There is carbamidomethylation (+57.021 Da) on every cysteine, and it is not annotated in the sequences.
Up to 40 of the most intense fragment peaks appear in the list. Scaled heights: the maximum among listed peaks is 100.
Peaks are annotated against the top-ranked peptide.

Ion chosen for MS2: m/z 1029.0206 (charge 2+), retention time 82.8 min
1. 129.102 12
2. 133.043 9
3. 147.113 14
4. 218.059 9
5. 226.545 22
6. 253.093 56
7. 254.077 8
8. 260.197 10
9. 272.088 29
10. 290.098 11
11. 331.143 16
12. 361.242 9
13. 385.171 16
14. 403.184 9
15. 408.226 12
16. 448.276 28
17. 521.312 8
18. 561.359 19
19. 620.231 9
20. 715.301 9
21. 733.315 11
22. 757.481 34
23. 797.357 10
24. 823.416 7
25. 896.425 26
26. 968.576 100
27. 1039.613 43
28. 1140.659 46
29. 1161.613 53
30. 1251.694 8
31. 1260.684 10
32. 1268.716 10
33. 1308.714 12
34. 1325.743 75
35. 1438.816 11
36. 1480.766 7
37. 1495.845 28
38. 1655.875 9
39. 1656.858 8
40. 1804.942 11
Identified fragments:
y1 +K 147.113
y2 +L 260.197
y7 823.416
y11 1161.613
y12 +V 1260.684
y14 +GY 1480.766
y17 +PLN 1804.942
b2 +HD 253.093
b7 797.357
b8 +V 896.425
y1-H2O 129.102
Candidate: HDPLNGYVPAGISFEEALK
P(correct): 0.90
PTMs: none | Mass error: +0.0 ppm | Intensity explained: 26% | Bond coverage: 7 of 18 | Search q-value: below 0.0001 | Source protein: Urocanate hydratase (hutU, H9UEG2) | Protein's organism: Fervidobacterium pennivorans | Neutral mass: 2056.027 Da | Specificity: one end was not made by the enzyme

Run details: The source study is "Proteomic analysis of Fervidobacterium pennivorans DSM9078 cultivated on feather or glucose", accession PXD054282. The sample material stems from Fervidobacterium pennivorans DSM 9078. The sample: strain: DSM 9078; genome: CP003260. Proteins were proteolysed with trypsin. The spectra were recorded on Orbitrap Exploris 480.